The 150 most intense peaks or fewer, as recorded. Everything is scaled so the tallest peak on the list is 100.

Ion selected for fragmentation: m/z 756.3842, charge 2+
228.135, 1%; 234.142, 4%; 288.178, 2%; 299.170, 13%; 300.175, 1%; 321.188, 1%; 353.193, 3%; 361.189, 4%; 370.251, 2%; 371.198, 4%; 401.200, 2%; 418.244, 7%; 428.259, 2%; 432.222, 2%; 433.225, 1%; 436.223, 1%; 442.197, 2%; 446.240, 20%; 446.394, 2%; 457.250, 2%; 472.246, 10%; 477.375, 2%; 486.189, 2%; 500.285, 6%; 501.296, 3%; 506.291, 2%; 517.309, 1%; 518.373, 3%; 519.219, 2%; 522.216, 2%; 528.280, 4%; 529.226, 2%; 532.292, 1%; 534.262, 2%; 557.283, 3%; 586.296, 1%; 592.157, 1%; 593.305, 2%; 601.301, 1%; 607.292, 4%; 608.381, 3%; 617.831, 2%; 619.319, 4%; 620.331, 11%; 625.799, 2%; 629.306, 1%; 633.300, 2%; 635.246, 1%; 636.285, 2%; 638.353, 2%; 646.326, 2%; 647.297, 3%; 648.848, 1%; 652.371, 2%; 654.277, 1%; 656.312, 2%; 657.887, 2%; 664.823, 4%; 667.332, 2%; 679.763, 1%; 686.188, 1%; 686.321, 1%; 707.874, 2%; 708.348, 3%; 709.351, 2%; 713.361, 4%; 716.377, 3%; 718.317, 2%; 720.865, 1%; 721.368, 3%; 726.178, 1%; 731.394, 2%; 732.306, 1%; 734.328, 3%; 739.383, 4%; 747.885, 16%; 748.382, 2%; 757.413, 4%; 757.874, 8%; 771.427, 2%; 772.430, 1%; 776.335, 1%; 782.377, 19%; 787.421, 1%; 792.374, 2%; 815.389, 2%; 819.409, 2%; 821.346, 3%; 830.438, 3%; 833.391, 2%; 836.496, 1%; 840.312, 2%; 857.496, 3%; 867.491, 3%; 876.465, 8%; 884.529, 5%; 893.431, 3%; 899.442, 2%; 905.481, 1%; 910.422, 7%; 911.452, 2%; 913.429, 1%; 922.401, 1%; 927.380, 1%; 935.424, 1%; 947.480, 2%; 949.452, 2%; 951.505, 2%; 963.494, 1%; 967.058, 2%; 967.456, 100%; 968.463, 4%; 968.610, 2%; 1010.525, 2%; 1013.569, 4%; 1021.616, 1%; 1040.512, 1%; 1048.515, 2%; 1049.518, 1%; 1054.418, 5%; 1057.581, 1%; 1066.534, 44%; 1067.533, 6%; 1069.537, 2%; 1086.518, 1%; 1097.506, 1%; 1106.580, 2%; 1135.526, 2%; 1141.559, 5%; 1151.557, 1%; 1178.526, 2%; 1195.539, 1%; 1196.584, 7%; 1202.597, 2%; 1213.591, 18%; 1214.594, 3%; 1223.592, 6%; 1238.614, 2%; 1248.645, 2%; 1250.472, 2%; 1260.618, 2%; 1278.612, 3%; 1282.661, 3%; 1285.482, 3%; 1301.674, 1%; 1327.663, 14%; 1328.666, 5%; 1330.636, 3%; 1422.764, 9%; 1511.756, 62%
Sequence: ALNFVGQYFTHSK (confident)
Modified residues: none
Elemental formula: C71H102N18O19
Matched intensity: 61%
Backbone bonds with an ion: 11 of 12
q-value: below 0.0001
Species: Homo sapiens
Peak assignments:
  967.456 y8
  1511.756 prec
  1066.534 y9
  446.240 b4
  782.377 y6
  1213.591 y10
  747.885 prec-17(2+)
  1327.663 y11
  299.170 b3
  472.246 y4
  1196.584 y10-17
  418.244 a4
  910.422 y7
  1067.533 y9+i
  1328.666 y11+i
  1141.559 b10
  968.463 y8+i
  371.198 y3
  619.319 y5
  528.280 b5-17
  607.292 y10(2+)
  713.361 b7-17
  234.142 y2
  1214.594 y10+i
  893.431 y7-17
  353.193 y3-18
  1278.612 b11
  748.382 prec-17(2+)+i
  949.452 y8-18
  432.222 FVGQ internal
  1048.515 y9-18
  1260.618 b11-18
  1040.512 b9
  601.301 y5-18
  300.175 b3+i
  1049.518 y9-18+i
  720.865 y12(2+)

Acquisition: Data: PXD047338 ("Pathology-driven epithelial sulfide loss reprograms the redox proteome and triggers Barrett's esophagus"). Taxonomy: Homo sapiens. Recorded for this sample: material: esophageal biopsy. Digestion of the proteins employed trypsin. What were the spectra measured on? timsTOF Pro 2.